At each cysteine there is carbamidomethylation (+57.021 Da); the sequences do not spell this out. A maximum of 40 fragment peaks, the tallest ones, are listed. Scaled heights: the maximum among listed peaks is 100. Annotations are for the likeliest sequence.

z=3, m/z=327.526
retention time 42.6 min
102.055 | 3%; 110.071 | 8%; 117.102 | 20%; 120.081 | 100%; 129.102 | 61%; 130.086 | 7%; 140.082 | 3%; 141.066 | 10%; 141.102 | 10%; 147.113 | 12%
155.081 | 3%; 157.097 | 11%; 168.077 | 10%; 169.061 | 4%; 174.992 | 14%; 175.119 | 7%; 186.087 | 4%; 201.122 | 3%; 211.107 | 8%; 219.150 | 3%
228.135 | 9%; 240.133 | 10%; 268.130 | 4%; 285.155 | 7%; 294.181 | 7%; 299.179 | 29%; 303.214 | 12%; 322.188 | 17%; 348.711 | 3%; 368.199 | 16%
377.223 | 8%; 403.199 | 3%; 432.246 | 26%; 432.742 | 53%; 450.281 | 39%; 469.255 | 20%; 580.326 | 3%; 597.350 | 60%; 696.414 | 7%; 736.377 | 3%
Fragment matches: 147.113 = y1+; 303.214 = y2+; 450.281 = y3+; 597.350 = y4+; 299.179 = y4++; 696.414 = y5+; 348.711 = y5++; 377.223 = y6++; 228.135 = b2+; 285.155 = b3+; 129.102 = y1-H2O+; 130.086 = y1-NH3+; 580.326 = y4-NH3+; 432.742 = y7-NH3++; 211.107 = b2-NH3+; 268.130 = b3-NH3+; 157.097 = int. GV; 186.087 = int. QG; 120.081 = immonium F
Proposed sequence: VQGVFFRK (prob. 0.99)
Chemical formula: C47H73N13O10 | Backbone bonds with an ion: 6 of 7 | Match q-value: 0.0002 | Neutral mass: 979.556 Da | Order taken from the database: V1-Q2

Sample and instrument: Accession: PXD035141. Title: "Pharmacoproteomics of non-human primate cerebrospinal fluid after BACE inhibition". Origin (species): Macaca mulatta. Experimental condition: material: cerebrospinal fluid. Proteins were cut into peptides with trypsin. These are HCD spectra acquired on Q Exactive.